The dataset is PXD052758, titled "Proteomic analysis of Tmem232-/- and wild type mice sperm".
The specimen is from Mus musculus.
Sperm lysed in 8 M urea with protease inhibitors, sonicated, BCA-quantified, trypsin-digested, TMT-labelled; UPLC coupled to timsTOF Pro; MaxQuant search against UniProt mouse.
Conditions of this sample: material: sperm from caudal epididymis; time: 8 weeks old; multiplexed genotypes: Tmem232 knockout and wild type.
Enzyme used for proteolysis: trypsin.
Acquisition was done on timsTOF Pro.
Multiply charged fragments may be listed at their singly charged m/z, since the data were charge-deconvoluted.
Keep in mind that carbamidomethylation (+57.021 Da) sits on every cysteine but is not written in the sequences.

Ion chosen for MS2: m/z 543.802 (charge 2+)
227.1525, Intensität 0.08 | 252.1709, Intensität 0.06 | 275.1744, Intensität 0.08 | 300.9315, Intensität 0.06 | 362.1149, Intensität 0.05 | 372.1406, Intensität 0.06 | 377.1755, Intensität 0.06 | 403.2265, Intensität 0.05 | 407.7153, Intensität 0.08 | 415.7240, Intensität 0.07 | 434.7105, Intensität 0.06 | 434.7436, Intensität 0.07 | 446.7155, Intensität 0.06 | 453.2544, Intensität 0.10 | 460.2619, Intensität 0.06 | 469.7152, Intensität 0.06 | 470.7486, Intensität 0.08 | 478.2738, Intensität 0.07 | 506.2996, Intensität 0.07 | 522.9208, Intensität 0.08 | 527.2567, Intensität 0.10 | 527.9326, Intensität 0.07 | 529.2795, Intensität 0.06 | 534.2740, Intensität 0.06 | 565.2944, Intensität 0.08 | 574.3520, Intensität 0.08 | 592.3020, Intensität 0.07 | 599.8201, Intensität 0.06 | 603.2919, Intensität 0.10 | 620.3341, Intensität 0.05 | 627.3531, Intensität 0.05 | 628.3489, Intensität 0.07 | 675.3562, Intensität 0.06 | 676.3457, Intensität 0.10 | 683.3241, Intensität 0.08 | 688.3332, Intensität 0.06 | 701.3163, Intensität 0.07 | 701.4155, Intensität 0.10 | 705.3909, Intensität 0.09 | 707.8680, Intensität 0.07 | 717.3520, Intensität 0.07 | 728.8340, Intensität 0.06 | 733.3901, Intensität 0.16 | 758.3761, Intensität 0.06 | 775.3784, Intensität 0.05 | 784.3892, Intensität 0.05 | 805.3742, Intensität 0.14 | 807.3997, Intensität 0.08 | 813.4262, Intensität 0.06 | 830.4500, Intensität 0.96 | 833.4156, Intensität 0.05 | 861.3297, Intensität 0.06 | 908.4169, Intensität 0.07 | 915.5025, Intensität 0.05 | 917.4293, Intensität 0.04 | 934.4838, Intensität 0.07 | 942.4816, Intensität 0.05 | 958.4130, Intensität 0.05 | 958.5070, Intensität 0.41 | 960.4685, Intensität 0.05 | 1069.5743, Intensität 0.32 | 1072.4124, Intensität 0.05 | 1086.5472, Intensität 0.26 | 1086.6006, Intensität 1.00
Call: KQEQLWVR (0.95)
Mods: none
Elemental formula: C49H79N15O13
Calculated mass: 1085.5982 Da
Species: Mus musculus
Identified fragments:
227.1525, Intensität 0.08 [?] | 252.1709, Intensität 0.06 [?] | 275.1744, Intensität 0.08 [?] | 300.9315, Intensität 0.06 [?] | 362.1149, Intensität 0.05 [?] | 372.1406, Intensität 0.06 [?] | 377.1755, Intensität 0.06 [?] | 403.2265, Intensität 0.05 [?] | 407.7153, Intensität 0.08 [?] | 415.7240, Intensität 0.07 [y6 2+] | 434.7105, Intensität 0.06 [?] | 434.7436, Intensität 0.07 [?] | 446.7155, Intensität 0.06 [?] | 453.2544, Intensität 0.10 [?] | 460.2619, Intensität 0.06 [y3] | 469.7152, Intensität 0.06 [?] | 470.7486, Intensität 0.08 [y7-H2O 2+] | 478.2738, Intensität 0.07 [?] | 506.2996, Intensität 0.07 [?] | 522.9208, Intensität 0.08 [?] | 527.2567, Intensität 0.10 [?] | 527.9326, Intensität 0.07 [?] | 529.2795, Intensität 0.06 [?] | 534.2740, Intensität 0.06 [?] | 565.2944, Intensität 0.08 [?] | 574.3520, Intensität 0.08 [?] | 592.3020, Intensität 0.07 [?] | 599.8201, Intensität 0.06 [?] | 603.2919, Intensität 0.10 [?] | 620.3341, Intensität 0.05 [?] | 627.3531, Intensität 0.05 [b5] | 628.3489, Intensität 0.07 [?] | 675.3562, Intensität 0.06 [?] | 676.3457, Intensität 0.10 [?] | 683.3241, Intensität 0.08 [?] | 688.3332, Intensität 0.06 [?] | 701.3163, Intensität 0.07 [?] | 701.4155, Intensität 0.10 [y5] | 705.3909, Intensität 0.09 [?] | 707.8680, Intensität 0.07 [?] | 717.3520, Intensität 0.07 [?] | 728.8340, Intensität 0.06 [?] | 733.3901, Intensität 0.16 [?] | 758.3761, Intensität 0.06 [?] | 775.3784, Intensität 0.05 [?] | 784.3892, Intensität 0.05 [?] | 805.3742, Intensität 0.14 [?] | 807.3997, Intensität 0.08 [?] | 813.4262, Intensität 0.06 [b6] | 830.4500, Intensität 0.96 [y6] | 833.4156, Intensität 0.05 [?] | 861.3297, Intensität 0.06 [?] | 908.4169, Intensität 0.07 [?] | 915.5025, Intensität 0.05 [?] | 917.4293, Intensität 0.04 [?] | 934.4838, Intensität 0.07 [?] | 942.4816, Intensität 0.05 [?] | 958.4130, Intensität 0.05 [?] | 958.5070, Intensität 0.41 [y7] | 960.4685, Intensität 0.05 [?] | 1069.5743, Intensität 0.32 [?] | 1072.4124, Intensität 0.05 [?] | 1086.5472, Intensität 0.26 [?] | 1086.6006, Intensität 1.00 [prec]